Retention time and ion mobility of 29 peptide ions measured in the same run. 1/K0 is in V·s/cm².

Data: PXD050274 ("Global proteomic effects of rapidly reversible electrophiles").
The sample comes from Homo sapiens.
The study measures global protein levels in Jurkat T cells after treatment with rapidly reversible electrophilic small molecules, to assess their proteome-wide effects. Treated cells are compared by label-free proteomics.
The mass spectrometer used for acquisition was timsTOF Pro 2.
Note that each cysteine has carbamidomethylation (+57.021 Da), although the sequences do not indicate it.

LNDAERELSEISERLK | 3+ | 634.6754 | 34.6 min | 0.912
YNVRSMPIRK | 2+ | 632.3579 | 19.0 min | 0.946
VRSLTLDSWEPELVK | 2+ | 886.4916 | 37.0 min | 1.145
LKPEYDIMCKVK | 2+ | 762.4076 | 25.3 min | 1.067
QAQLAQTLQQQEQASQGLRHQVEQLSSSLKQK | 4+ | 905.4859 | 36.6 min | 1.074
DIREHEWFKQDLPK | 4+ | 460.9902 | 27.3 min | 0.787
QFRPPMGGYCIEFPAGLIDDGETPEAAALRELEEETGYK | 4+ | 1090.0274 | 49.2 min | 1.141
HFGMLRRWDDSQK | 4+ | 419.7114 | 23.5 min | 0.759
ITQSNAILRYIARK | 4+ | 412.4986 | 29.6 min | 0.724
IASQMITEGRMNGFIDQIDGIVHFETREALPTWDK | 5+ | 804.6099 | 48.7 min | 0.992
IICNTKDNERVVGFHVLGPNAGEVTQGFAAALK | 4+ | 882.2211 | 37.0 min | 0.970
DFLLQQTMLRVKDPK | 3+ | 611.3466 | 34.5 min | 0.874
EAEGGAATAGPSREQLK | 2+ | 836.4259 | 16.9 min | 1.085
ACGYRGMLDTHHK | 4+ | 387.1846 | 17.2 min | 0.736
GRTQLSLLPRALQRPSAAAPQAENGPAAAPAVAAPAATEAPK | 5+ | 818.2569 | 31.2 min | 1.086
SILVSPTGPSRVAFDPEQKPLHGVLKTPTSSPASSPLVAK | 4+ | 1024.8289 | 33.0 min | 1.192
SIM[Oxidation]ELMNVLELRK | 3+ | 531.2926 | 41.1 min | 0.797
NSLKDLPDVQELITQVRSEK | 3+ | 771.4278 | 40.0 min | 1.048
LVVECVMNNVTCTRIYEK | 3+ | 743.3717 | 34.8 min | 0.967
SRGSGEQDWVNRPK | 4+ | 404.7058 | 17.1 min | 0.708
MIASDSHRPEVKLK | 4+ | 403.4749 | 18.6 min | 0.739
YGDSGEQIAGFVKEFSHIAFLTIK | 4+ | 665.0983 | 52.6 min | 0.895
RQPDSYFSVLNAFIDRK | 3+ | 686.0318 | 42.2 min | 0.959
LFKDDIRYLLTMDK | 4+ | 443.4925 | 39.5 min | 0.775
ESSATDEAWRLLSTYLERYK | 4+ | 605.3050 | 48.3 min | 0.848
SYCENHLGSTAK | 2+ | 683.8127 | 15.6 min | 0.952
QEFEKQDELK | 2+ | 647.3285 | 18.2 min | 0.958
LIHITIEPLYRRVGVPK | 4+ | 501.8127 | 32.5 min | 0.839
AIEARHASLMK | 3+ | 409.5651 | 16.6 min | 0.759